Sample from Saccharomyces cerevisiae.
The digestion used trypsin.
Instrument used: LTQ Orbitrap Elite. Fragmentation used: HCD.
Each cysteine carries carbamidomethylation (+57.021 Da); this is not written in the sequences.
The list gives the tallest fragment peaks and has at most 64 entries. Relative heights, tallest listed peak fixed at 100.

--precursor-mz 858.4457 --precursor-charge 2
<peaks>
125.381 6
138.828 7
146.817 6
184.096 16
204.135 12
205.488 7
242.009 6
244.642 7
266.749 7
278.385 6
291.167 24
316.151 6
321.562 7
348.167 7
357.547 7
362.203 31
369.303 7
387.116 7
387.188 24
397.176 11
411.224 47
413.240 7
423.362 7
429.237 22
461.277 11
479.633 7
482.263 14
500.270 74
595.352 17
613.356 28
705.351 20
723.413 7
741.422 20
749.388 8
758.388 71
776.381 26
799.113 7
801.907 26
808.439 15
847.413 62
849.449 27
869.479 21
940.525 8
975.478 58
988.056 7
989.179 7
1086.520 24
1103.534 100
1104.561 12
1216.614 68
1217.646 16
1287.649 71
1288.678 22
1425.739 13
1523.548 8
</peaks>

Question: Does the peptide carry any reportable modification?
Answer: Yes (succinylation on K3).

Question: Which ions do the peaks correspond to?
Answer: {"204.135": "y2", "291.167": "y3", "362.203": "y4", "461.277": "y5", "705.351": "y7", "776.381": "y8", "847.413": "y9", "975.478": "y10", "1103.534": "y11", "1216.614": "y12", "1287.649": "y13", "758.388": "y14++", "801.907": "y15++", "429.237": "b3", "500.270": "b4", "613.356": "b5", "741.422": "b6", "869.479": "b7", "940.525": "b8", "1425.739": "b13", "1086.520": "y11-NH3", "749.388": "y14-H2O++", "411.224": "b3-H2O", "482.263": "b4-H2O", "595.352": "b5-H2O", "723.413": "b6-H2O", "849.449": "p-H2O++", "316.151": "internal SK[Succinyl]", "387.188": "internal SK[Succinyl]A", "413.240": "internal K[Succinyl]AI"}

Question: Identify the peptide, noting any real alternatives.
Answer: ISK[Succinyl]AIQQAADEVASGK
Match confidence: confident, 99%

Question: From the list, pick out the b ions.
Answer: b3, b4, b5, b6, b7, b8 and b13.

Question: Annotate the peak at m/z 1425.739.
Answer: m/z 1425.739 is assigned as b13, that is, the first 13 residues (ISKAIQQAADEVA), charge 1+.